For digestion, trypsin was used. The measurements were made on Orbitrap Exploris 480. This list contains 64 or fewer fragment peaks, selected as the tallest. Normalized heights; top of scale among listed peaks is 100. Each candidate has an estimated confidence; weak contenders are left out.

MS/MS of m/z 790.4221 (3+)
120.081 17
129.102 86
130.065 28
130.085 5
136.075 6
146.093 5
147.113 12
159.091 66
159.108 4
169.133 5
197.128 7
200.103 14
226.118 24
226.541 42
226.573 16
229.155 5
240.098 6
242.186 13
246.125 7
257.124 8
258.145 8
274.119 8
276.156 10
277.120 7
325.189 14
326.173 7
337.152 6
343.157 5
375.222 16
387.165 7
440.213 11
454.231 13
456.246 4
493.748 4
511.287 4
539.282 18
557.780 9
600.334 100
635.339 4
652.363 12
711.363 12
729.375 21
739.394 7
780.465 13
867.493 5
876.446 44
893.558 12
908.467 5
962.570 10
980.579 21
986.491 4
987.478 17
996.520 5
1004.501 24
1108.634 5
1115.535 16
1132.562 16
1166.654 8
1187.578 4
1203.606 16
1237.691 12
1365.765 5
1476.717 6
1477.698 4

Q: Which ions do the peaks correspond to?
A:
* 147.113 = y1
* 276.156 = y2
* 375.222 = y3
* 600.334 = y5
* 729.375 = y6
* 876.446 = y7
* 1004.501 = y8
* 1132.562 = y9
* 1203.606 = y10
* 1476.717 = y12
* 242.186 = b2
* 780.465 = b7
* 893.558 = b8
* 980.579 = b9
* 1166.654 = b10
* 1237.691 = b11
* 1365.765 = b12
* 129.102 = y1-H2O
* 130.085 = y1-NH3
* 258.145 = y2-H2O
* 711.363 = y6-H2O
* 986.491 = y8-H2O
* 987.478 = y8-NH3
* 493.748 = y8-H2O(2+)
* 1115.535 = y9-NH3
* 557.780 = y9-H2O(2+)
* 962.570 = b9-H2O
* 169.133 = int PV-CO
* 197.128 = int PV
* 200.103 = int AQ
* 226.118 = int PQ
* 246.125 = int SW-CO
* 257.124 = int QQ
* 274.119 = int SW
* 277.120 = int FE
* 325.189 = int PQV
* 326.173 = int PVE
* 440.213 = int PVEN
* 454.231 = int EPQV
* 456.246 = int ENVL
* 539.282 = int PVENV
* 652.363 = int PVENVL
* 120.081 = imm. F
* 159.091 = imm. W

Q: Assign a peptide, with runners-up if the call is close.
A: IKPVENVLSWAQQFEPQVEK
Reliability: confident

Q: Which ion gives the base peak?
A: The ion y5 accounts for m/z 600.334: the last 5 residues (PQVEK), charge 1+.

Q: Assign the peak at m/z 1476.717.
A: That peak, m/z 1476.717, is y12: the last 12 residues (SWAQQFEPQVEK), charge 1+.